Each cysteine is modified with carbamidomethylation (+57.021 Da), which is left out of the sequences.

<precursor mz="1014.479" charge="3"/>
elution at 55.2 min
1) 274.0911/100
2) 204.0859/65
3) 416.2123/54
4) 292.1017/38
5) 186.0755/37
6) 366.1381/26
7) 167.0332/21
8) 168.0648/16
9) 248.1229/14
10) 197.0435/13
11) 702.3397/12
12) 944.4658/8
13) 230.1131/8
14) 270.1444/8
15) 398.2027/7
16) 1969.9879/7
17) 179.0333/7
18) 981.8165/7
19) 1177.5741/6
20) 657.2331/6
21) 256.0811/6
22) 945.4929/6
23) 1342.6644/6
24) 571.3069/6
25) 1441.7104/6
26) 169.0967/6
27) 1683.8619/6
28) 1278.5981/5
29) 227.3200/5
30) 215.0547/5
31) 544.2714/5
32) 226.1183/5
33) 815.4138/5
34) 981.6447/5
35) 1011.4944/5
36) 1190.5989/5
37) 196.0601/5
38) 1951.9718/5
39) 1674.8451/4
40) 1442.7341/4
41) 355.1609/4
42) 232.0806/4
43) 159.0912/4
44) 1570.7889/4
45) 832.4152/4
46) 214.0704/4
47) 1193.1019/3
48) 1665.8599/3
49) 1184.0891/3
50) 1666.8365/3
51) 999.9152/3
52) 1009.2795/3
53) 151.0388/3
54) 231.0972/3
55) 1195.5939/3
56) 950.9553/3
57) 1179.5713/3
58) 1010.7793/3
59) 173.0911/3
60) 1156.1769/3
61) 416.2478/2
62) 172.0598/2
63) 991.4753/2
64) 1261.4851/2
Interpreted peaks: y2+ +TQ = 248.1229 | y4+ +PA = 416.2123 | y5+ +Q = 544.2714 | y7+ +GT = 702.3397 | y8+ +L = 815.4138 | y9+ +E = 944.4658 | y11+ +FV = 1190.5989 | b3+ +AGT = 230.1131 | b6+ +ELV = 571.3069 | b8+ +NF = 832.4152 | b9+ +L = 945.4929 | b11+ +SY = 1195.5939 | b12+ +F = 1342.6644 | b14+ +VE = 1570.7889 | b15+ +L = 1683.8619 | b18+ +GTQ = 1969.9879 | y2-NH3+ = 231.0972 | y4-H2O+ = 398.2027 | b11-H2O+ = 1177.5741 | b15-H2O+ = 1665.8599 | b15-NH3+ = 1666.8365 | b18-H2O+ = 1951.9718 | oxonium HexNAc-2H2O = 168.0648 | oxonium HexNAc-H2O = 186.0755 | oxonium HexNAc = 204.0859 | oxonium NeuAc-H2O = 274.0911 | oxonium NeuAc = 292.1017 | oxonium HexHexNAc = 366.1381 | oxonium HexHexNAcNeuAc = 657.2331 | Y0++ = 1193.1019 | int. PA = 169.0967 | int. AT = 173.0911 | int. QP = 226.1183 | int. PAT = 270.1444
Peptide: AGTELVNFLSYFVELGTQPATQ plus O-linked sugar of composition HexNAc1Hex1NeuAc1 (+656.228 Da), site not determined
Match probability: 90%
Other contenders: none found
Neutral mass: 3040.415 Da

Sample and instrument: Recorded for this sample: material: plasma. The protease here was trypsin. Fragment ions were generated by HCD.